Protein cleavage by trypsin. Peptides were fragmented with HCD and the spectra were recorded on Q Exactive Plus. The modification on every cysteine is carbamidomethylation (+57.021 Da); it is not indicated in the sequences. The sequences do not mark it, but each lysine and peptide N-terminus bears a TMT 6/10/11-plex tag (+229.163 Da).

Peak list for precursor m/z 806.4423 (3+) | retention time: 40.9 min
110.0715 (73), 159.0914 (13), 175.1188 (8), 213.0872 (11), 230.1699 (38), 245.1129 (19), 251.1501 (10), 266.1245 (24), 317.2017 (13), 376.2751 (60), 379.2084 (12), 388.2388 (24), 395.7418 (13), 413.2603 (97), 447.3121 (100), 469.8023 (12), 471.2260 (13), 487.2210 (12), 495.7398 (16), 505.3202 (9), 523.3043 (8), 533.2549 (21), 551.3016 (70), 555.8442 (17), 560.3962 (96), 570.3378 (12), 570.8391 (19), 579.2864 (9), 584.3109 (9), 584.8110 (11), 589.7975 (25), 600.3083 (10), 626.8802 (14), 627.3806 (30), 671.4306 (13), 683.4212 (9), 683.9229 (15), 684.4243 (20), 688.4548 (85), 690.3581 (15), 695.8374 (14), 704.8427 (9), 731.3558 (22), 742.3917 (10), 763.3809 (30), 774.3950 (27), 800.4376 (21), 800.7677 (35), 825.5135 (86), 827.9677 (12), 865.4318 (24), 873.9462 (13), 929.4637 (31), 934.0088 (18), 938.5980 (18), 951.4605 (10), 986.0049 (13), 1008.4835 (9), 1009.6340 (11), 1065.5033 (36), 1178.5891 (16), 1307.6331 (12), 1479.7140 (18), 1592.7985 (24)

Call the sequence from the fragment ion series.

The neutral mass is 2416.305 Da for the 3+ precursor at m/z 806.4423.

The y ladder begins at 19.018 (water plus a proton) and is read from the C-terminus:
y1 376.2751: +357.2573 = K(+229.16)
y2 447.3121: +71.0370 = A
y3 560.3962: +113.0841 = L/I
y4 688.4548: +128.0586 = Q
y5 825.5135: +137.0587 = H
y6 938.5980: +113.0845 = L/I
y7 1009.6340: +71.0360 = A
Last y ion to MH+: 1407.68 = a gap, not read here

b ions in order from the N-terminus, measured from a proton (1.007):
b1 317.2017: +316.1944 = S with the terminal +229.16
b2 388.2388: +71.0371 = A
b3 551.3016: +163.0628 = Y
b5 763.3809: +212.0793 = a gap that could be D + P
b7 951.4605: +188.0796 = a gap that could be G + M, or S + T
b8 1008.4835: +57.0230 = G
b9 1065.5033: +57.0198 = G
b10 1178.5891: +113.0858 = L/I
b11 1307.6331: +129.0440 = E
b13 1479.7140: +172.0809 = a gap that could be A + T
b14 1592.7985: +113.0845 = L/I

The complement of y 1009.6340 lies 101.05 from b 1307.6331: T

From these steps alone: SAY[gap 212.0793][gap 188.0796]GGLETALHQLAK. I and L are not distinguished.

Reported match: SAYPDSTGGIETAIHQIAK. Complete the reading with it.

212.0793 Da is PD, whose residues add up to 212.080.
188.0796 Da is ST, whose residues add up to 188.080.
Total: 2416.300 Da calculated, 2416.305 Da from the precursor.

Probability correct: 99%
Peaks accounted for:
immonium H	110.0715
internal-PD	213.0872
whole tag	230.1699
internal-IH	251.1501
internal-HQ	266.1245
b1	317.2017
y1	376.2751
internal-IHQ	379.2084
b2	388.2388
y5 2+	413.2603
y2	447.3121
y6 2+	469.8023
y7 2+	505.3202
a3	523.3043
b3	551.3016
y8 2+	555.8442
y3	560.3962
y4-NH3	671.4306
y4	688.4548
b5	763.3809
precursor-H2O 3+	800.4376
precursor-NH3 3+	800.7677
y5	825.5135
y14 2+	827.9677
b15 2+	865.4318
b16 2+	929.4637
y16 2+	934.0088
y6	938.5980
b7	951.4605
b17 2+	986.0049
b8	1008.4835
y7	1009.6340
b9	1065.5033
b10	1178.5891
b11	1307.6331
b13	1479.7140
b14	1592.7985